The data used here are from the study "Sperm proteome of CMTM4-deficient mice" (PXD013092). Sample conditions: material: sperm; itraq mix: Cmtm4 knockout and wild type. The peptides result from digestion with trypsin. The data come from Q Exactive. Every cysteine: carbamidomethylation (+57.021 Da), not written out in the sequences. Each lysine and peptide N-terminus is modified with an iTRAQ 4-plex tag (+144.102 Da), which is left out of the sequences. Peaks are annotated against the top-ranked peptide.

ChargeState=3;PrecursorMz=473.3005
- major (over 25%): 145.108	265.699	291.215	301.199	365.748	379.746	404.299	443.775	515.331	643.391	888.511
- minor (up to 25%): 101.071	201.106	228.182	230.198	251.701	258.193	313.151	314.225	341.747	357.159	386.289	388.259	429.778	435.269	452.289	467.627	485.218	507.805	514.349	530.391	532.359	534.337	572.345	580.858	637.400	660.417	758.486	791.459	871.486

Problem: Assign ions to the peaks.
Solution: 101.071 -> immonium Q, 145.108 -> intact tag, 230.198 -> a1, 258.193 -> b1, 265.699 -> b2++, 291.215 -> y1, 314.225 -> b3++, 357.159 -> int(PMQ), 379.746 -> b4++, 386.289 -> y2-H2O, 404.299 -> y2, 443.775 -> b5++, 467.627 -> prec-NH3+++, 485.218 -> int(PMQQ), 507.805 -> b6++, 514.349 -> y3-H2O, 515.331 -> y3-NH3, 530.391 -> b2, 532.359 -> y3, 572.345 -> y7-NH3++, 580.858 -> y7++, 643.391 -> y4-NH3, 660.417 -> y4, 758.486 -> b4, 791.459 -> y5, 871.486 -> y6-NH3, 888.511 -> y6

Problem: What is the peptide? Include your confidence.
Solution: LKPMQQIK
Match probability: 0.99
Alternatives: none found